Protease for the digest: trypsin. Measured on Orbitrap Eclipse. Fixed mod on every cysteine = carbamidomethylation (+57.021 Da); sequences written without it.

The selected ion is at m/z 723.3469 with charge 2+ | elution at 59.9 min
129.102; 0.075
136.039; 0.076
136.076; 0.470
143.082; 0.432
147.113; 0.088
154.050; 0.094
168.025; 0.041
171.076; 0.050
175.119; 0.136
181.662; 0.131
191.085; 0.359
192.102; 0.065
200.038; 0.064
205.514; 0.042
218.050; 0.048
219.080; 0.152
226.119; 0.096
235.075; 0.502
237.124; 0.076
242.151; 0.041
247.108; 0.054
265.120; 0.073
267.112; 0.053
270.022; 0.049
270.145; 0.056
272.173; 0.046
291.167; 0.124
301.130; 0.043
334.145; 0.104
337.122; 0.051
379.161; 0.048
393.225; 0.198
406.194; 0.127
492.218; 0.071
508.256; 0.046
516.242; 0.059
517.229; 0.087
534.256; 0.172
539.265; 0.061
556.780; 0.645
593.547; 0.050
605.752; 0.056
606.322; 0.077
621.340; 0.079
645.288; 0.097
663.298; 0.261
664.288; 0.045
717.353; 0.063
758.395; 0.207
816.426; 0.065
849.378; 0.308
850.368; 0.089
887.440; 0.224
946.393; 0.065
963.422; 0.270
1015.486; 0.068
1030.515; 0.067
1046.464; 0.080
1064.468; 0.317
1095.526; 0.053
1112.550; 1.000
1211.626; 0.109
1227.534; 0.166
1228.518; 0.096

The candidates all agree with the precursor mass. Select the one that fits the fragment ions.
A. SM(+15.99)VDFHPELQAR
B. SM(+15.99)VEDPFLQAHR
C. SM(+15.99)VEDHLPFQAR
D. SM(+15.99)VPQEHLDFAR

The answer is SM(+15.99)VPQEHLDFAR, option D.

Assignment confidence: confident, 99%
Interpreted peaks:
- 175.119: y_1
- 393.225: y_3
- 508.256: y_4
- 621.340: y_5
- 758.395: y_6
- 887.440: y_7
- 1015.486: y_8
- 1112.550: y_9
- 556.780: y_9(2+)
- 1211.626: y_10
- 606.322: y_10(2+)
- 235.075: b_2
- 334.145: b_3
- 1095.526: y_9-NH3
- 171.076: b_2-CH4SO
- 270.145: b_3-CH4SO
- 492.218: internal PQEH